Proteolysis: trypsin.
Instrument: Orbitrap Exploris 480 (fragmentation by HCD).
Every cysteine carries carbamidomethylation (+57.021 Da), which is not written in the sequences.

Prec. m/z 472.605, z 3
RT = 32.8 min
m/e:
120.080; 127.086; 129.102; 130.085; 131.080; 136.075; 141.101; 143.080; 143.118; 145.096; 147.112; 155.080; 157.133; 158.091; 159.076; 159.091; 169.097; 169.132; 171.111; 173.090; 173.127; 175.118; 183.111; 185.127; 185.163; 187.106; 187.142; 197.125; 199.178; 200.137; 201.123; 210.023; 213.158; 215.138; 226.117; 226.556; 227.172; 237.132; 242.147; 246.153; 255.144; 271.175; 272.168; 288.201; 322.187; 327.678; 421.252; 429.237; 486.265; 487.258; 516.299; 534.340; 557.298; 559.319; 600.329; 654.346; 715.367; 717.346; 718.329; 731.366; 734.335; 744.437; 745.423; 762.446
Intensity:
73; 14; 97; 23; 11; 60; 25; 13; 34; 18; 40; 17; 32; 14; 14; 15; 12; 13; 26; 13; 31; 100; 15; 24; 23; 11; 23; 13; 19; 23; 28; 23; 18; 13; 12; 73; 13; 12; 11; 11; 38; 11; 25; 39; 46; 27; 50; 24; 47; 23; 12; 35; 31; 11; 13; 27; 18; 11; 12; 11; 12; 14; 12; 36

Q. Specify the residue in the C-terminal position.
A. Lysine (K)

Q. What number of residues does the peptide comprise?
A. A total of 14 residues.

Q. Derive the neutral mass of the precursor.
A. With 1.00728 as the proton mass, (m/z − 1.00728) × 3 = 1414.793 Da.

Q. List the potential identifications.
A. IAHVILDPAGPGQK
Match probability: 99%

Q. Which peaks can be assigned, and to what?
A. 129.102 y1-H2O; 421.252 b4; 486.265 y5; 322.187 b3; 147.112 y1; 762.446 b7; 534.340 b5; 157.133 a2; 557.298 y6; 327.678 y7++; 654.346 y7; 185.127 b2; 429.237 y4; 130.085 y1-NH3; 744.437 b7-H2O; 226.117 internal PAG